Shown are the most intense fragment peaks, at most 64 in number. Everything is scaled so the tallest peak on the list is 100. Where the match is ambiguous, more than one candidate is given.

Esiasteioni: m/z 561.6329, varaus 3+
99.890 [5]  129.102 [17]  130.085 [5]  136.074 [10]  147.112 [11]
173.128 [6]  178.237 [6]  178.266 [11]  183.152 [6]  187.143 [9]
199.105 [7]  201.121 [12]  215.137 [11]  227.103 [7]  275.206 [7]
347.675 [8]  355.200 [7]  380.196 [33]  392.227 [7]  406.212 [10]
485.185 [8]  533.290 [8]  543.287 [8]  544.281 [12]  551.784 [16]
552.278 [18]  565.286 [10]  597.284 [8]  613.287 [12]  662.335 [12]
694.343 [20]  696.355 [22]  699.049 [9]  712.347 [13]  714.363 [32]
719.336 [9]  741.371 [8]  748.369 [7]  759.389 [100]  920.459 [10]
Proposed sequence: EVEKEVPIPEEEKK
Probability: 0.99
Formula: C74H123N17O27
Share of listed intensity explained: 56%
Bond coverage: 7 of 13
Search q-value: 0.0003
Stretches of unproven order: E1-V6
Annotated peaks:
99.890 [5][?]  129.102 [17][y1-H2O]  130.085 [5][y1-NH3]  136.074 [10][?]  147.112 [11][y1]
173.128 [6][?]  178.237 [6][?]  178.266 [11][?]  183.152 [6][?]  187.143 [9][?]
199.105 [7][?]  201.121 [12][a2]  215.137 [11][?]  227.103 [7][internal PE]  275.206 [7][y2]
347.675 [8][?]  355.200 [7][?]  380.196 [33][y6++]  392.227 [7][?]  406.212 [10][b7++]
485.185 [8][internal PEEE]  533.290 [8][y4]  543.287 [8][?]  544.281 [12][?]  551.784 [16][?]
552.278 [18][?]  565.286 [10][?]  597.284 [8][b5-H2O]  613.287 [12][?]  662.335 [12][y5]
694.343 [20][?]  696.355 [22][b6-H2O]  699.049 [9][?]  712.347 [13][?]  714.363 [32][b6]
719.336 [9][?]  741.371 [8][y6-H2O]  748.369 [7][?]  759.389 [100][y6]  920.459 [10][?]

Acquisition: The sample: organism: Saccharomyces cerevisiae. Protease: trypsin. Ion dissociation was performed by HCD.